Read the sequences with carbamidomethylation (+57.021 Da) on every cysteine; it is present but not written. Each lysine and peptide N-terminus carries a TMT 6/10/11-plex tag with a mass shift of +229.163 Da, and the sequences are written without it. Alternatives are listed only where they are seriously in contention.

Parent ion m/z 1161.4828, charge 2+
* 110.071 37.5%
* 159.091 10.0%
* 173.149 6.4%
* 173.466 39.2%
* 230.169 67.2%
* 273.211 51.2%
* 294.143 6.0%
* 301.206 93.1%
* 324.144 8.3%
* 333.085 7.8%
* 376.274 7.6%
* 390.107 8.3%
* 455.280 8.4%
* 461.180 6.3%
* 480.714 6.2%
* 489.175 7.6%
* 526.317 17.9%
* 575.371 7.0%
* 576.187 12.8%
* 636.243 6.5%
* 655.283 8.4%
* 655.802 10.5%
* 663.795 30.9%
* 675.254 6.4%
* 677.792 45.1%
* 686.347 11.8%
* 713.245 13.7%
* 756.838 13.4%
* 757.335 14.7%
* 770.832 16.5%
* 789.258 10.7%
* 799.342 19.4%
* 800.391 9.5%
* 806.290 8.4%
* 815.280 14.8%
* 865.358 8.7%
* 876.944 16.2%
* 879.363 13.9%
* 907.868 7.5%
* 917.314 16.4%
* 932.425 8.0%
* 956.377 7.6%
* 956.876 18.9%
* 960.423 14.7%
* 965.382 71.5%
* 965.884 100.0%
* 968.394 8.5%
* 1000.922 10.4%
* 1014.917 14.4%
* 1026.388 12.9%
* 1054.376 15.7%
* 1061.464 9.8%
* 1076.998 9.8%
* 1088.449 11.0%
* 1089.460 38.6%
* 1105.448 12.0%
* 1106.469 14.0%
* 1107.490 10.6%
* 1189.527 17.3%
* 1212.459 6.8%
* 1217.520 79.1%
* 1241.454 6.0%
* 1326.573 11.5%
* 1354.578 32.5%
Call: APGACNCEQHWGCGDVFGA
Probability correct: 0.99
Monoisotopic mass: 2320.9615 Da
Mass error: -4.5 ppm
Share of listed intensity explained: 70%
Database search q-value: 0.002
Source protein: Probable beta-glucosidase btgE (CTHT_0059730, G0SEU4)
Protein's organism: Chaetomium thermophilum
Peaks accounted for:
* 110.071 37.5% [imm H]
* 159.091 10.0% [imm W]
* 173.149 6.4% [unknown]
* 173.466 39.2% [unknown]
* 230.169 67.2% [whole tag]
* 273.211 51.2% [a1]
* 294.143 6.0% [y3]
* 301.206 93.1% [b1]
* 324.144 8.3% [internal-HW]
* 333.085 7.8% [internal-CGD]
* 376.274 7.6% [unknown]
* 390.107 8.3% [internal-GCGD]
* 455.280 8.4% [b3]
* 461.180 6.3% [unknown]
* 480.714 6.2% [unknown]
* 489.175 7.6% [unknown]
* 526.317 17.9% [b4]
* 575.371 7.0% [unknown]
* 576.187 12.8% [unknown]
* 636.243 6.5% [unknown]
* 655.283 8.4% [unknown]
* 655.802 10.5% [unknown]
* 663.795 30.9% [unknown]
* 675.254 6.4% [unknown]
* 677.792 45.1% [b10++]
* 686.347 11.8% [b5]
* 713.245 13.7% [unknown]
* 756.838 13.4% [unknown]
* 757.335 14.7% [unknown]
* 770.832 16.5% [b11++]
* 789.258 10.7% [unknown]
* 799.342 19.4% [b12++]
* 800.391 9.5% [b6]
* 806.290 8.4% [unknown]
* 815.280 14.8% [unknown]
* 865.358 8.7% [unknown]
* 876.944 16.2% [unknown]
* 879.363 13.9% [b13++]
* 907.868 7.5% [b14++]
* 917.314 16.4% [unknown]
* 932.425 8.0% [a7]
* 956.377 7.6% [b15-H2O++]
* 956.876 18.9% [b15-NH3++]
* 960.423 14.7% [b7]
* 965.382 71.5% [b15++]
* 965.884 100.0% [b15++ isotope]
* 968.394 8.5% [y9]
* 1000.922 10.4% [unknown]
* 1014.917 14.4% [b16++]
* 1026.388 12.9% [unknown]
* 1054.376 15.7% [unknown]
* 1061.464 9.8% [a8]
* 1076.998 9.8% [unknown]
* 1088.449 11.0% [b17++]
* 1089.460 38.6% [b8]
* 1105.448 12.0% [y10]
* 1106.469 14.0% [unknown]
* 1107.490 10.6% [unknown]
* 1189.527 17.3% [a9]
* 1212.459 6.8% [unknown]
* 1217.520 79.1% [b9]
* 1241.454 6.0% [unknown]
* 1326.573 11.5% [unknown]
* 1354.578 32.5% [b10]

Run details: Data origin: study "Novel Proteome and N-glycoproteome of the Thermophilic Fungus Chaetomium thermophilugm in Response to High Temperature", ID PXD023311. Taxon: Thermochaetoides thermophila. Experimental condition: strain: CGMCC 3.17990; material: mycelium; medium: CCM medium; time: 3 days growth; temperature: 30, 50 and 55 °C mixed in one TMT set; fraction: 10. Peptides were produced with trypsin as the protease. Data were collected with HCD fragmentation on Q Exactive Plus.